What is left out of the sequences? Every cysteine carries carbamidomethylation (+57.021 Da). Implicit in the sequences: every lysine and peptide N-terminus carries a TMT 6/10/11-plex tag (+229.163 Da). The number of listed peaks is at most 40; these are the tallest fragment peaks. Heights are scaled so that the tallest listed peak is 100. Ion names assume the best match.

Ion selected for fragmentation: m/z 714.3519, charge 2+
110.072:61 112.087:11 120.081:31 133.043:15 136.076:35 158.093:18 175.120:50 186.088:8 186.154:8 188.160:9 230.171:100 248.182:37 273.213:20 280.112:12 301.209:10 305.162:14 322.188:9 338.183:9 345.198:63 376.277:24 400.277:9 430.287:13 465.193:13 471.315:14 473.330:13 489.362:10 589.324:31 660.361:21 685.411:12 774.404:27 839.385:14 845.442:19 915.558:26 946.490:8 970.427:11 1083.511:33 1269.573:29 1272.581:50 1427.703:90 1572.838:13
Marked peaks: y1+ +R (175.12); y2+ +F (322.19); y7+ (839.39); y8+ +M (970.43); y9+ +L (1083.51); b1+ +D (345.20); b3+ +LM (589.32); b4+ +A (660.36); b5+ +N (774.40); b6+ +A (845.44); b7+ +T (946.49); y1-NH3+ (158.09); y2-NH3+ (305.16); y3-NH3+ (465.19); a2+ (430.29); parent+ (1427.70); imm. R-NH3 (112.09); imm. F (120.08); imm. C(cam) (133.04); intact tag (230.17)
Peptide call: DLMANATCFR, 0.99
Modified residues: only the fixed ones | Precursor mass error: -0.5 ppm | Bond coverage: 9 of 9 | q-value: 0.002 | Protein: Isoform A of Protein SON (SON, P18583-2) | Position in protein: 2126-2135 | Residues whose order the peaks leave open: none

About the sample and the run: The sample is from Homo sapiens. Digestion of the proteins employed trypsin. The data come from Q Exactive HF-X. These are deconvoluted peaks, so an ion of higher charge, the precursor included, can appear at its 1+ m/z.